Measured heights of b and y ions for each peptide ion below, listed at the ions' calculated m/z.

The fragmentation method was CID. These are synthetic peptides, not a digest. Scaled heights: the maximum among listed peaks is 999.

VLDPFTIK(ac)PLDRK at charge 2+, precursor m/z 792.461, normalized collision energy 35
303.214, 50 <y_2>; 328.187, 20 <b_3>; 506.811, 20 <y_8^2>; 572.308, 10 <b_5>; 580.345, 20 <y_9^2>; 628.378, 180 <y_5>;
628.872, 999 <y_10^2>; 673.356, 30 <b_6>; 686.385, 160 <y_11^2>; 742.927, 20 <y_12^2>; 798.483, 100 <y_6>; 911.567, 70 <y_7>;
956.545, 90 <b_8>; 1012.615, 80 <y_8>; 1159.683, 20 <y_9>; 1256.736, 50 <y_10>; 1281.709, 30 <b_11>; 1371.763, 20 <y_11>;
1437.810, 10 <b_12>

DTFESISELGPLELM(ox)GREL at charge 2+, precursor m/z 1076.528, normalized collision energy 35
364.150, 10 <b_3>; 474.267, 100 <y_4>; 493.193, 20 <b_4>; 565.797, 10 <y_10^2>; 580.225, 20 <b_5>; 621.302, 80 <y_5>;
622.339, 10 <y_11^2>; 686.861, 10 <y_12^2>; 693.309, 50 <b_6>; 730.377, 20 <y_13^2>; 734.387, 180 <y_6>; 780.341, 40 <b_7>;
830.435, 40 <y_15^2>; 863.429, 160 <y_7>; 894.956, 30 <y_16^2>; 909.384, 80 <b_8>; 946.459, 70 <b_17^2>; 968.490, 70 <y_17^2>;
976.513, 40 <y_8>; 1010.980, 380 <b_18^2>; 1019.014, 110 <y_18^2>; 1022.468, 270 <b_9>; 1079.489, 20 <b_10>; 1130.587, 999 <y_10>;
1243.672, 270 <y_11>; 1289.626, 60 <b_12>; 1372.714, 110 <y_12>; 1418.669, 70 <b_13>; 1459.746, 310 <y_13>; 1531.753, 40 <b_14>;
1572.830, 30 <y_14>; 1659.862, 40 <y_15>; 1678.788, 60 <b_15>

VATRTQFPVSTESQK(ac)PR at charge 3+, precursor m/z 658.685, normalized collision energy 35
272.160, 350 <b_3>; 285.672, 20 <y_4^2>; 329.188, 30 <y_5^2>; 402.722, 30 <b_7^2>; 428.262, 30 <b_4>; 442.277, 420 <y_3>;
444.233, 60 <y_7^2>; 451.248, 190 <b_8^2>; 487.749, 180 <y_8^2>; 500.782, 360 <b_9^2>; 529.309, 20 <b_5>; 537.283, 30 <y_9^2>;
544.298, 170 <b_10^2>; 570.336, 230 <y_4>; 585.809, 400 <y_10^2>; 594.822, 80 <b_11^2>; 702.859, 190 <b_13^2>; 766.889, 310 <b_14^2>;
773.897, 10 <y_13^2>; 786.410, 210 <y_6>; 804.436, 350 <b_7>; 851.947, 999 <y_14^2>; 887.458, 160 <y_7>; 900.468, 20 <b_16^2>;
901.489, 20 <b_8>; 902.471, 60 <y_15^2>; 937.990, 70 <y_16^2>; 974.490, 310 <y_8>; 1000.557, 220 <b_9>; 1073.559, 40 <y_9>;
1087.589, 60 <b_10>; 1170.611, 40 <y_10>; 1188.637, 20 <b_11>; 1317.680, 20 <y_11>

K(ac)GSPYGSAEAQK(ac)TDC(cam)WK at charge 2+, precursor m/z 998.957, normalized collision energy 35
315.166, 70 <b_3>; 333.192, 20 <y_2>; 493.223, 190 <y_3>; 539.753, 20 <y_8^2>; 575.282, 110 <b_5>; 608.250, 190 <y_4>;
632.304, 40 <b_6>; 683.309, 40 <y_11^2>; 709.297, 360 <y_5>; 711.820, 30 <y_12^2>; 719.336, 40 <b_7>; 752.849, 20 <b_14^2>;
790.373, 70 <b_8>; 793.351, 30 <y_13^2>; 832.865, 140 <b_15^2>; 841.878, 999 <y_14^2>; 879.403, 410 <y_6>; 885.394, 330 <y_15^2>;
913.904, 30 <y_16^2>; 919.416, 150 <b_9>; 925.904, 20 <b_16^2>; 990.453, 210 <b_10>; 1007.461, 90 <y_7>; 1078.499, 470 <y_8>;
1118.511, 150 <b_11>; 1207.541, 340 <y_9>; 1278.578, 300 <y_10>; 1288.617, 170 <b_12>; 1365.610, 200 <y_11>; 1389.664, 70 <b_13>;
1422.632, 549 <y_12>; 1504.691, 180 <b_14>; 1585.695, 40 <y_13>; 1664.722, 60 <b_15>; 1682.748, 210 <y_14>; 1769.780, 20 <y_15>;
1850.801, 40 <b_16>

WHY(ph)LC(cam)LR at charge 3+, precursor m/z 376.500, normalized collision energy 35
144.605, 20 <y_2^2>; 175.119, 200 <y_1>; 224.620, 200 <y_3^2>; 281.163, 90 <y_4^2>; 284.091, 120 <b_3^2>; 288.203, 949 <y_2>;
324.146, 110 <b_2>; 340.633, 340 <b_4^2>; 402.677, 30 <y_5^2>; 420.649, 290 <b_5^2>; 448.234, 999 <y_3>; 471.207, 989 <y_6^2>;
477.191, 30 <b_6^2>; 561.318, 40 <y_4>; 567.175, 190 <b_3>; 680.259, 120 <b_4>; 840.290, 20 <b_5>

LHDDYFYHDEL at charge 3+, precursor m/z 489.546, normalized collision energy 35
322.637, 20 <b_5^2>; 338.650, 20 <y_5^2>; 376.171, 10 <y_3>; 396.172, 170 <b_6^2>; 412.185, 80 <y_6^2>; 477.703, 90 <b_7^2>;
481.204, 30 <b_4>; 513.230, 20 <y_4>; 546.233, 110 <b_8^2>; 603.746, 20 <b_9^2>; 644.267, 150 <b_5>; 668.267, 999 <b_10^2>;
676.294, 200 <y_5>; 677.273, 70 <y_10^2>; 791.336, 20 <b_6>; 823.362, 40 <y_6>

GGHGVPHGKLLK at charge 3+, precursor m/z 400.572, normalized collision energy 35
130.602, 77 <y_2^2>; 147.113, 77 <y_1>; 252.109, 256 <b_3>; 253.130, 26 <b_6^2>; 309.131, 77 <b_4>; 321.659, 641 <b_7^2>;
348.232, 51 <y_6^2>; 350.170, 51 <b_8^2>; 373.281, 77 <y_3>; 408.199, 205 <b_5>; 414.217, 154 <b_9^2>; 446.292, 51 <y_8^2>;
470.759, 359 <b_10^2>; 474.803, 999 <y_9^2>; 501.376, 103 <y_4>; 505.252, 51 <b_6>; 527.301, 871 <b_11^2>; 543.333, 359 <y_10^2>;
558.397, 487 <y_5>; 642.311, 51 <b_7>; 695.456, 51 <y_6>

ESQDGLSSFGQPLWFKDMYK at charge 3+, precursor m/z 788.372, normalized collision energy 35
416.207, 30 <y_6^2>; 509.247, 30 <y_7^2>; 565.789, 20 <y_8^2>; 614.315, 150 <y_9^2>; 630.273, 20 <b_6>; 678.344, 20 <y_10^2>;
706.855, 170 <y_11^2>; 717.305, 30 <b_7>; 780.389, 90 <y_12^2>; 823.905, 270 <y_13^2>; 831.407, 20 <y_6>; 867.421, 999 <y_14^2>;
923.963, 130 <y_15^2>; 952.474, 250 <y_16^2>; 1009.988, 210 <y_17^2>; 1074.017, 50 <y_18^2>; 1117.533, 10 <y_19^2>; 1227.623, 10 <y_9>

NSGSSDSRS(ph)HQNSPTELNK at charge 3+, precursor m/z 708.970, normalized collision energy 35
261.156, 80 <y_2>; 346.136, 40 <b_4>; 374.240, 160 <y_3>; 503.282, 40 <y_4>; 515.762, 80 <y_9^2>; 548.195, 160 <b_6>;
584.291, 80 <y_10^2>; 604.330, 120 <y_5>; 612.225, 320 <b_11^2>; 667.790, 120 <y_11^2>; 669.247, 160 <b_12^2>; 701.383, 360 <y_6>;
745.841, 80 <y_12^2>; 788.415, 240 <y_7>; 789.357, 559 <y_13^2>; 791.328, 40 <b_8>; 846.870, 120 <y_14^2>; 876.334, 320 <b_16^2>;
890.387, 200 <y_15^2>; 902.458, 440 <y_8>; 932.877, 240 <b_17^2>; 933.903, 360 <y_16^2>; 962.413, 999 <y_17^2>; 989.898, 200 <b_18^2>;
1005.929, 120 <y_18^2>; 1030.516, 80 <y_9>